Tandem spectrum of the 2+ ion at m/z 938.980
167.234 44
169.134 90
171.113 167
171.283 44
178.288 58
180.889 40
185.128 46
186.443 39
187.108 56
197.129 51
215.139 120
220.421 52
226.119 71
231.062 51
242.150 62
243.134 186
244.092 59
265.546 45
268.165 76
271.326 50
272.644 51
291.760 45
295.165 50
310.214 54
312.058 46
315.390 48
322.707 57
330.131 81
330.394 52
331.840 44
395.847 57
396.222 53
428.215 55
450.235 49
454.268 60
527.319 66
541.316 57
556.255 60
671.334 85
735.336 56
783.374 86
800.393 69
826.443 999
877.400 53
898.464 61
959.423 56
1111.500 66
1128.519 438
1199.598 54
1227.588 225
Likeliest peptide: VAEQKDQVDDVIELLY
How sure: 0.90
Close rivals: none in contention
Bond coverage: 7 of 15; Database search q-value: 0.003; Source protein: Ig-like domain-containing protein (mrps-27, G5ECC9); Position in protein: 78-93; Specificity: one end was not made by the enzyme
Ion assignments: 171.113 b2, 295.165 y2, 330.131 int(VDD), 428.215 b4, 556.255 b10-NH3^2+, 671.334 b6, 898.464 b8, 1111.500 b10-NH3, 1128.519 b10, 1199.598 a11, 1227.588 b11

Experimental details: Sample species: Caenorhabditis elegans. Experimental condition: strain: syp-4::ha(ie29); gfp::cosa-1(meIs8); genotype: HA-tagged SYP-4, GFP-tagged COSA-1; material: meiotic nuclei from germline; time: young adult (48 hours after L1); medium: peptone-enriched nematode growth medium with E. coli OP50; treatment: bait: anti-HA antibody (SYP-4::HA); extract: anti-HA immunoprecipitation, in-gel digestion. Proteolysis was carried out with chymotrypsin.